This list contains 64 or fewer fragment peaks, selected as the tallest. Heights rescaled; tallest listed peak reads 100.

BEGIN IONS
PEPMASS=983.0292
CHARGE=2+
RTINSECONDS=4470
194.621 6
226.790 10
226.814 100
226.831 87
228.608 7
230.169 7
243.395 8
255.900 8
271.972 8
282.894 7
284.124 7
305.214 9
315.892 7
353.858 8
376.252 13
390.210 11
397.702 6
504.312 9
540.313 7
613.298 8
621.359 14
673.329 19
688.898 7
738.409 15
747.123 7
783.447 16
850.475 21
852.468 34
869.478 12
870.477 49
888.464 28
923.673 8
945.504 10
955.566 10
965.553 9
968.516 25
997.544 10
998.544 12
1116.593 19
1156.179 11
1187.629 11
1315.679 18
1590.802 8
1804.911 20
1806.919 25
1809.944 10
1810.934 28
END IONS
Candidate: [TMTpro]-AQFGAAFPVVPGETGGR
Confidence: 0.90
Runners-up: none in contention
PTMs: a TMTpro tag on the N-terminus | Monoisotopic mass: 1964.0441 Da | Mass error: -0.1 ppm | Backbone bonds with an ion: 6 of 16 | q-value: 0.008 | Neutral mass: 1964.044 Da
Labelled peaks: tag ion at 305.214, b1 at 376.252, y4 at 390.210, b2 at 504.312, y7 at 673.329, b6 at 850.475, y10 at 968.516, b7 at 997.544, b7 M+1 at 998.544

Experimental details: Digestion: trypsin. Data were collected on Orbitrap Fusion Lumos.